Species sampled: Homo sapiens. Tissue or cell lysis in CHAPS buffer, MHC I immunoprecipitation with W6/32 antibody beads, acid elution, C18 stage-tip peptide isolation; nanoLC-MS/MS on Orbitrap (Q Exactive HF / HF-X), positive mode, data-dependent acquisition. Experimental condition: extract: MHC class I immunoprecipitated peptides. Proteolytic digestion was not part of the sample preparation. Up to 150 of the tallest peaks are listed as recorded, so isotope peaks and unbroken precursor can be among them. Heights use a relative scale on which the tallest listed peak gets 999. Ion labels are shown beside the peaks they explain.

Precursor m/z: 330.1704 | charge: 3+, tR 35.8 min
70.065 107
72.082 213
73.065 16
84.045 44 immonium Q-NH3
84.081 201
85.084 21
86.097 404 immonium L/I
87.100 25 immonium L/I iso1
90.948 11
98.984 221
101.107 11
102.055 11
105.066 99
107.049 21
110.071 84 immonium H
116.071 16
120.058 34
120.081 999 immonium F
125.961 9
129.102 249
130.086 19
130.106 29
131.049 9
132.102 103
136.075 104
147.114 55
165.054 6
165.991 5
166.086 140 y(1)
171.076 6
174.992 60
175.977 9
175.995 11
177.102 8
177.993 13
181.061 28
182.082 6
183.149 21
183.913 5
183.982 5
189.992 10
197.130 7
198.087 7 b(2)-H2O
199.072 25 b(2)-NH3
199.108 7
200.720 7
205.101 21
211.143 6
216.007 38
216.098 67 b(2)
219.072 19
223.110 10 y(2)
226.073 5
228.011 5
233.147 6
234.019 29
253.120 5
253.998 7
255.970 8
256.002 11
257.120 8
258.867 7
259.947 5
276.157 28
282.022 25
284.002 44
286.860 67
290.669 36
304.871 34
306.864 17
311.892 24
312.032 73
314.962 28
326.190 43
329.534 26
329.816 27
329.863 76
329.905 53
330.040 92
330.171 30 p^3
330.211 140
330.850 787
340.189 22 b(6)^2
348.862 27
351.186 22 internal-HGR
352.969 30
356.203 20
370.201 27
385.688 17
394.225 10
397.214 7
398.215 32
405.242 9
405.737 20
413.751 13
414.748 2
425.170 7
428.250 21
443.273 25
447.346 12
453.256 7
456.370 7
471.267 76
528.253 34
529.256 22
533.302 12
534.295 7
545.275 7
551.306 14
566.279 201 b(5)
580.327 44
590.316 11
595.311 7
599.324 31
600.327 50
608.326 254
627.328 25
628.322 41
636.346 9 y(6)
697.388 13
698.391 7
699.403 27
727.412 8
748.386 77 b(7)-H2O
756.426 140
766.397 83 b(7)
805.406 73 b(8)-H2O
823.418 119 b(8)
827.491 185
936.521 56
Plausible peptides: {"SQHGRISGF": 0.98}
Modified residues: none; Calculated monoisotopic mass: 987.4886 Da; Precursor error: +0.8 ppm; Intensity explained: 33%; Bond coverage: 6 of 8; Protein match: Sodium-dependent multivitamin transporter (SLC5A6, Q9Y289); Location: 236-244; Precursor neutral mass: 987.489 Da